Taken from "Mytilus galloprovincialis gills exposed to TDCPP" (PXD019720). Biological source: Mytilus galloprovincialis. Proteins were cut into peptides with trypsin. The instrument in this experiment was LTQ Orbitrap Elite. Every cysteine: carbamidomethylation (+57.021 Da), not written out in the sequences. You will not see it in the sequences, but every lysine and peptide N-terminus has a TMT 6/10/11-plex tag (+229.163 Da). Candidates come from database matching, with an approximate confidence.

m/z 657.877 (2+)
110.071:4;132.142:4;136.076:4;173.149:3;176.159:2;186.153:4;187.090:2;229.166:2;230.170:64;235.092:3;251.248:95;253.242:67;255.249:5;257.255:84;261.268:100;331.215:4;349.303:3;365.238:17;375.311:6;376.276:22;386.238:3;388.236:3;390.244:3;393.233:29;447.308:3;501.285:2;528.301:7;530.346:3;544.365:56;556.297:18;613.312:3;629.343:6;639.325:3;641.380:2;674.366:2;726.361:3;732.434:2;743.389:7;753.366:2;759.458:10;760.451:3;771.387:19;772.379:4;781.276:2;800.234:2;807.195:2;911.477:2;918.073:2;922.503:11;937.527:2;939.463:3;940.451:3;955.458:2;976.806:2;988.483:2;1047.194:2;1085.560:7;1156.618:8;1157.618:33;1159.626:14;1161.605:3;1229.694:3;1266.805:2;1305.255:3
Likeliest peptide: YYTNPAK [98%]
Mods: only the fixed ones | Calculated monoisotopic mass: 1313.7385 Da | Share of listed intensity explained: 33% | Backbone bonds with an ion: 5 of 6 | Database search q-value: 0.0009 | Protein: Collagen, type XVIII, alpha (MGAL_10B039461, A0A8B6F802) | Residues: 213-219 | Organism: Mytilus galloprovincialis | Measured neutral mass: 1313.739 Da
Assigned peaks: 136.076 = Imm-Y; 230.170 = tag ion; 365.238 = a1; 376.276 = y1; 393.233 = b1; 447.308 = y2; 528.301 = a2; 544.365 = y3; 556.297 = b2; 629.343 = a3; 641.380 = y4-NH3; 743.389 = a4; 759.458 = y5; 771.387 = b4